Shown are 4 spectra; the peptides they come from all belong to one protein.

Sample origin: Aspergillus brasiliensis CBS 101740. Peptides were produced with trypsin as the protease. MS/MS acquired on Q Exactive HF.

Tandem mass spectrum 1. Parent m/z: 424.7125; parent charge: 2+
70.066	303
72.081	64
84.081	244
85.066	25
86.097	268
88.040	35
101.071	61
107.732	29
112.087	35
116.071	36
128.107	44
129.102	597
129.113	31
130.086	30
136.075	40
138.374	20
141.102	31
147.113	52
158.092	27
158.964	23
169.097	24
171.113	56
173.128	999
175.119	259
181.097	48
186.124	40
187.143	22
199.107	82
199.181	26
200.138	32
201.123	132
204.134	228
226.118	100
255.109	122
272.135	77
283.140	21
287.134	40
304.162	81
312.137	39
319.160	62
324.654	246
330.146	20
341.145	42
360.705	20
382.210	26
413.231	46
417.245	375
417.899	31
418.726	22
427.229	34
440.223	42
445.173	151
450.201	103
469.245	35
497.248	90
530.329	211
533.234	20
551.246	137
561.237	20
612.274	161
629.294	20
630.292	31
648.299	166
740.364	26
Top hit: TVPTMDGK - 99%
Explained peaks: P immonium = 70.07, V immonium = 72.08, K-NH3 immonium = 84.08, D immonium = 88.04, y1-H2O = 129.10, y1-NH3 = 130.09, y1 = 147.11, a2 = 173.13, y2-H2O = 186.12, b2 = 201.12, y2 = 204.13, int PTM-H2O = 312.14, y3 = 319.16, y6^2+ = 324.65, int PTM = 330.15, int PTMD = 445.17, y4 = 450.20, y5-H2O = 533.23, y5 = 551.25, y6-H2O = 630.29, y6 = 648.30
Another precursor seems to contribute: DRPAGDKLLER (3+, m/z 423.90): y1 = 175.12, b2 = 272.14, y2 = 304.16, y3 = 417.25, b4 = 440.22, b5 = 497.25, y4 = 530.33, b6 = 612.27, b7 = 740.36

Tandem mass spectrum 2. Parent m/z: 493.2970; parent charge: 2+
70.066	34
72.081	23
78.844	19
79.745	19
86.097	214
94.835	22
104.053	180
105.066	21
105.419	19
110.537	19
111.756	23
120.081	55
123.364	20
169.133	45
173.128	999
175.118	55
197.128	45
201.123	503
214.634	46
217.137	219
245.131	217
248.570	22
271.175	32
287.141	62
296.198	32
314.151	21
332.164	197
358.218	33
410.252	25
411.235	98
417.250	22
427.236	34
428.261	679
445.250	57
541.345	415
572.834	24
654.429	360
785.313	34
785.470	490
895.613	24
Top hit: SIMLLPVGR - 99%
Explained peaks: P immonium = 70.07, V immonium = 72.08, L/I immonium = 86.10, M immonium = 104.05, int PV-CO = 169.13, a2 = 173.13, y1 = 175.12, int PV = 197.13, b2 = 201.12, y4^2+ = 214.63, int IM-CO = 217.14, int IM = 245.13, y5^2+ = 271.18, b3-H2O = 314.15, b3 = 332.16, int IML = 358.22, y4-H2O = 410.25, y4-NH3 = 411.24, a4 = 417.25, b4-H2O = 427.24, y4 = 428.26, b4 = 445.25, y5 = 541.35, y6 = 654.43, y7 = 785.47

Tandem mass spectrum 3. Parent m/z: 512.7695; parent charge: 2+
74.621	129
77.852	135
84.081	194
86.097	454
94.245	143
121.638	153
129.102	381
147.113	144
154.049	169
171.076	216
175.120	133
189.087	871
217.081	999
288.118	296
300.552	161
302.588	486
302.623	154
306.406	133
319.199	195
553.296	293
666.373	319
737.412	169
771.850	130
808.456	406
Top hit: SEAAIYATAK - 99%
Explained peaks: K-NH3 immonium = 84.08, L/I immonium = 86.10, y1-H2O = 129.10, y1 = 147.11, a2 = 189.09, b2 = 217.08, b3 = 288.12, y3 = 319.20, y5 = 553.30, y6 = 666.37, y7 = 737.41, y8 = 808.46

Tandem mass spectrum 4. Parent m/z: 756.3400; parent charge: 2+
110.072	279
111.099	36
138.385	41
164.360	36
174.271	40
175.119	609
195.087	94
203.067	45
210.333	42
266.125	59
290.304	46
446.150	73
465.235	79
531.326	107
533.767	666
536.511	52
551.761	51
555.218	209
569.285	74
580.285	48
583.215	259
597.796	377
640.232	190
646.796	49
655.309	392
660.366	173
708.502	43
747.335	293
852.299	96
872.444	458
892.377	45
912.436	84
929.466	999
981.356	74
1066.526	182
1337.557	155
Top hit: SDDGAHGPDEKLDR - 99%
Explained peaks: H immonium = 110.07, y1 = 175.12, int HG = 195.09, b2 = 203.07, int GAH = 266.13, b5 = 446.15, y8^2+ = 465.24, y4 = 531.33, y9^2+ = 533.77, a6 = 555.22, y10^2+ = 569.29, b6 = 583.22, y11^2+ = 597.80, b7 = 640.23, y12-NH3^2+ = 646.80, y12^2+ = 655.31, y5 = 660.37, precursor-H2O^2+ = 747.34, y7 = 872.44, y8-NH3 = 912.44, y8 = 929.47, b10 = 981.36, y9 = 1066.53, b13 = 1337.56

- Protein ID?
  Peptidase M20 dimerisation domain-containing protein (ASPBRDRAFT_164186, A0A1L9U3D3).

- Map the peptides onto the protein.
  SEAAIYATAK (260-269), TVPTMDGK (311-318), SIMLLPVGR (401-409), SDDGAHGPDEKLDR (410-423).

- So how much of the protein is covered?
  The protein has 443 residues and they cover 41 of them (9%).